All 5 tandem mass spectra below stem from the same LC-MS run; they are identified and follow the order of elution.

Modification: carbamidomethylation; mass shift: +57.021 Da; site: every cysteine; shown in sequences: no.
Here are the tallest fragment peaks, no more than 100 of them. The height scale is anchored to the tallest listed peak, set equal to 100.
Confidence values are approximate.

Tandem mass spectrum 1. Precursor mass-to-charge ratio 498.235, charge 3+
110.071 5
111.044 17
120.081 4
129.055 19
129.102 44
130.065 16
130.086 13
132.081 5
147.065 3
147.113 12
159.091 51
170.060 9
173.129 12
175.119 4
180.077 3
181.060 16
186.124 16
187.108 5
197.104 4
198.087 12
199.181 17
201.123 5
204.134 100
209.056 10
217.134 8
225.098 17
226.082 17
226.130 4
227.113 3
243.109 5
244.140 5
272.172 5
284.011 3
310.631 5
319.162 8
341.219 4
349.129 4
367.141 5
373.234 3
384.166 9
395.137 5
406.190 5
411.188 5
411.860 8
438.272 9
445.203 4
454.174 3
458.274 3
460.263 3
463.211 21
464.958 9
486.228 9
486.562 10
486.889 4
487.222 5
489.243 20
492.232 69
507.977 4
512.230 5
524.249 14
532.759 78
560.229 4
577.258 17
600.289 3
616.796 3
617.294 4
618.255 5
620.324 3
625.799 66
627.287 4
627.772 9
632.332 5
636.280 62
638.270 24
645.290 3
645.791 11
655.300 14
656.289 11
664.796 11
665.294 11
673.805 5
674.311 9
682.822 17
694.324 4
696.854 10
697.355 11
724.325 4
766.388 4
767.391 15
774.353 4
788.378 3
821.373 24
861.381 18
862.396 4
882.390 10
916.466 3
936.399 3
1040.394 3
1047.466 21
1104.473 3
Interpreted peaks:
y1 +K 147.11
y2 +G 204.13
y3 +D 319.16
y4 +S 406.19
y5 +G 463.21
y6 +N 577.26
y7 +F 724.33
y8 +P 821.37
y8^2 411.19
y9^2 +R 489.24
y10^2 +S 532.76
y11^2 +W 625.80
y12^2 +N 682.82
b2 +QN 243.11
b11^2 645.29
b12^2 +G 673.81
y1-18 129.10
y1-17 130.09
y2-18 186.12
y2-17 187.11
y5-18 445.20
y6-17 560.23
y10-17^2 524.25
y11-18^2 616.80
y11-17^2 617.29
y12-17^2 674.31
b2-18 225.10
b2-17 226.08
b5-17 655.30
b11-18^2 636.28
b12-18^2 664.80
b12-17^2 665.29
precursor-18^3 492.23
SR-18 internal 226.13
SR internal 244.14
PFNGSD internal 618.26
immonium F 120.08
immonium W 159.09
Putative peptide: QNWSRPFNGSDGK - 99%

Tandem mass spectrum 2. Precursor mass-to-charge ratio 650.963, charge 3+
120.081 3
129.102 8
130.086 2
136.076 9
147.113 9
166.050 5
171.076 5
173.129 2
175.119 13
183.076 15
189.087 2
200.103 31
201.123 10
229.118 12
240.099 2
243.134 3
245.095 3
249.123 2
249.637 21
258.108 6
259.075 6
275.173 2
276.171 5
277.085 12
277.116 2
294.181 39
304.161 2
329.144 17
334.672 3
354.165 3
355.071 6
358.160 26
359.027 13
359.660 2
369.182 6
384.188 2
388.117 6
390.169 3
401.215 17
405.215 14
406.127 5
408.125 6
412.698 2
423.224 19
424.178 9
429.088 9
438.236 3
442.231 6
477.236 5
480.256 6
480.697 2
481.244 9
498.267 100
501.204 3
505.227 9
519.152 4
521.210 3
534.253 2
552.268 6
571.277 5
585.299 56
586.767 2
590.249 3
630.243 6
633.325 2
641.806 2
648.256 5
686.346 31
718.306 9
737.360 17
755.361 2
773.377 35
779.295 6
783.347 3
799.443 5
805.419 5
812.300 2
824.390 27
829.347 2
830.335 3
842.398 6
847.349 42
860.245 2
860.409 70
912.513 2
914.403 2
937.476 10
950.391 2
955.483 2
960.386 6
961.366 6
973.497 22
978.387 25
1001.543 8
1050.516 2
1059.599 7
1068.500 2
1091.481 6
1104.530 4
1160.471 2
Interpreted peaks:
y1 +R 175.12
y2 +E 304.16
y3 +P 401.22
y4 +P 498.27
y4^2 249.64
y5 +S 585.30
y6 +T 686.35
y7 +S 773.38
y8 +S 860.41
y9 +L 973.50
y10 +M 1104.53
b2 +AQ 200.10
b3 +E 329.14
b4 +L 442.23
b5 +E 571.28
b6 +M[+15.9949] 718.31
b7 +E 847.35
b8 +M 978.39
b9 +L 1091.48
y3-17 384.19
y4-18 480.26
y4-17 481.24
y6-18^2 334.67
y7-18 755.36
y8-18 842.40
y9-18 955.48
b2-17 183.08
b7-64 783.35
b7-18 829.35
b8-18 960.39
b8-17 961.37
a8 950.39
ST-18 internal 171.08
LS-28 internal 173.13
ST internal 189.09
LS internal 201.12
QE-18 internal 240.10
EL internal 243.13
QE internal 258.11
EM[+15.9949]-18 internal 259.08
EM[+15.9949] internal 277.09
EM[+15.9949]E-18 internal 388.12
LEM[+15.9949] internal 390.17
EM[+15.9949]E internal 406.13
M[+15.9949]EM internal 408.13
M[+15.9949]EML internal 521.21
Putative peptide: AQELEM[+15.9949]EMLSSTSPPER - 99%

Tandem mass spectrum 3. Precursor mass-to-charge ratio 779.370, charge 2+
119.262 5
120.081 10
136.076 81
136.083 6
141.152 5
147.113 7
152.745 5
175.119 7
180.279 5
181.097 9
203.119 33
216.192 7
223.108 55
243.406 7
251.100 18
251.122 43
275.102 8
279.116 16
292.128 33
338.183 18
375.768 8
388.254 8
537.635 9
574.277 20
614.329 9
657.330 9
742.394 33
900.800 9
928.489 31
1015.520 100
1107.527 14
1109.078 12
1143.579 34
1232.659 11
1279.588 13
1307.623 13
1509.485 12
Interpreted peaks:
y1 +R 175.12
y2 +Y 338.18
y4 +YL 614.33
y5 +Q 742.39
y7 +SV 928.49
y8 +S 1015.52
y9 +Q 1143.58
b2 +SY 251.10
a2 223.11
YQ internal 292.13
immonium Y 136.08
Putative peptide: SYYQSSVQYLYR at M+1 - 90%

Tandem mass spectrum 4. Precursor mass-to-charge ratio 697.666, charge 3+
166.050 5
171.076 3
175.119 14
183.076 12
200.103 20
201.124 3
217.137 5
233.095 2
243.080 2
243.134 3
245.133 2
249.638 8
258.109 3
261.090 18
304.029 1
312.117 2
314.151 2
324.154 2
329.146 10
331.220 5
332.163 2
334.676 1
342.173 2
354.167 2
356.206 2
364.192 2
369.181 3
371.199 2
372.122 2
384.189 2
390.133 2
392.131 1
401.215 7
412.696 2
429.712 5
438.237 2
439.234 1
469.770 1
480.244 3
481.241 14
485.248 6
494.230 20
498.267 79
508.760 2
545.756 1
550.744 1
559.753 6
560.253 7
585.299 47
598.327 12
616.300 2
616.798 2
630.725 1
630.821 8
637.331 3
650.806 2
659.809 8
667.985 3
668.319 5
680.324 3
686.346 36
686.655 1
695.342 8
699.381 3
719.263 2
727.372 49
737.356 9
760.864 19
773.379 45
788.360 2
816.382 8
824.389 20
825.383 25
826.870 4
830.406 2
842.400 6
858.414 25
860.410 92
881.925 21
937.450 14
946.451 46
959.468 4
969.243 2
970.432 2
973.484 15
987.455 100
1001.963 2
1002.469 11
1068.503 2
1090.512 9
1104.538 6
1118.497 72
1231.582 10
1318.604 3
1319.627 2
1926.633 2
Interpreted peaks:
y1 +R 175.12
y3 +PE 401.22
y4 +P 498.27
y4^2 249.64
y5 +S 585.30
y6 +T 686.35
y7 +S 773.38
y8 +S 860.41
y9 +L 973.48
y10 +M 1104.54
b3 +RAQ 356.21
b4 +E 485.25
b5 +L 598.33
b6 +E 727.37
b6^2 364.19
b7 +M 858.41
b7^2 429.71
b8 +E 987.46
b8^2 494.23
b9 +M 1118.50
b9^2 559.75
b10 +L 1231.58
b10^2 616.30
b11 +S 1318.60
b11^2 659.81
y3-17 384.19
y4-17 481.24
y6-18^2 334.68
y8-18 842.40
b8-17 970.43
b9-18^2 550.74
b11-18^2 650.81
b14-18^2 788.36
a6 699.38
a8 959.47
AQ internal 200.10
LS internal 201.12
ML-28 internal 217.14
EM-28 internal 233.10
EM-18 internal 243.08
EL internal 243.13
ML internal 245.13
QE internal 258.11
EM internal 261.09
MLS-18 internal 314.15
PPE internal 324.15
AQE internal 329.15
MLS internal 332.16
EME-18 internal 372.12
EME internal 390.13
MEM internal 392.13
b9^2 iso1 560.25
b10^2 iso1 616.80
Putative peptide: RAQELEMEMLSSTSPPER - 99%

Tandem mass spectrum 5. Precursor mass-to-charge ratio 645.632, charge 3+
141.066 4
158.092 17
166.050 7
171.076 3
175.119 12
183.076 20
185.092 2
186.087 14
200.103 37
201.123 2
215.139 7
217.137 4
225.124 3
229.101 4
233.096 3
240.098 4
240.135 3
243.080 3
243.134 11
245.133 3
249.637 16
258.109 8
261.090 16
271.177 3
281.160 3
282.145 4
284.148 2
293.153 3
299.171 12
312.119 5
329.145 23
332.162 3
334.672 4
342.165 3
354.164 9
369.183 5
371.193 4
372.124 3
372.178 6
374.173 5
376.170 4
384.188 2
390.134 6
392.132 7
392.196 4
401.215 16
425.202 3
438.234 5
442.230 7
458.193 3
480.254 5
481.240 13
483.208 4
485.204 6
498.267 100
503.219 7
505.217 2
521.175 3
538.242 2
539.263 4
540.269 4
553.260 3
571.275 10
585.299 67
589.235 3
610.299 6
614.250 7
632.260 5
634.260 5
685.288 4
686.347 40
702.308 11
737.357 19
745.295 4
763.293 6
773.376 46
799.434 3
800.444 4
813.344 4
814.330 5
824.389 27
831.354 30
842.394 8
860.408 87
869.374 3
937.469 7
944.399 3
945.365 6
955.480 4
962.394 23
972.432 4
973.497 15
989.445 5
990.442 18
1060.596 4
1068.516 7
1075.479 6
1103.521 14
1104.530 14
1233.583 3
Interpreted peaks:
y1 +R 175.12
y3 +PE 401.22
y4 +P 498.27
y4^2 249.64
y5 +S 585.30
y5^2 293.15
y6 +T 686.35
y7 +S 773.38
y8 +S 860.41
y9 +L 973.50
y10 +M 1104.53
y11 +E 1233.58
b2 +AQ 200.10
b3 +E 329.15
b4 +L 442.23
b5 +E 571.28
b6 +M 702.31
b7 +E 831.35
b8 +M 962.39
b9 +L 1075.48
y1-17 158.09
y3-17 384.19
y4-18 480.25
y4-17 481.24
y5-18^2 284.15
y6-18^2 334.67
y8-18 842.39
y9-18 955.48
b2-17 183.08
b3-17 312.12
b4-17 425.20
b5-18 553.26
b6-17 685.29
b7-18 813.34
b7-17 814.33
b8-17 945.37
SP internal 185.09
LS internal 201.12
EL-28 internal 215.14
ML-28 internal 217.14
EL-18 internal 225.12
EM-28 internal 233.10
QE-18 internal 240.10
EM-18 internal 243.08
EL internal 243.13
ML internal 245.13
QE internal 258.11
EM internal 261.09
SPP internal 282.15
MLS internal 332.16
ELE-18 internal 354.16
QEL internal 371.19
EME-18 internal 372.12
ELE internal 372.18
LEM internal 374.17
EME internal 390.13
MEM internal 392.13
ELEM internal 503.22
MEML internal 505.22
EMEM internal 521.18
Putative peptide: AQELEMEMLSSTSPPER - 99%

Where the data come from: The analysed material came from Homo sapiens. Digestion of the proteins employed trypsin. Fragmentation type: HCD.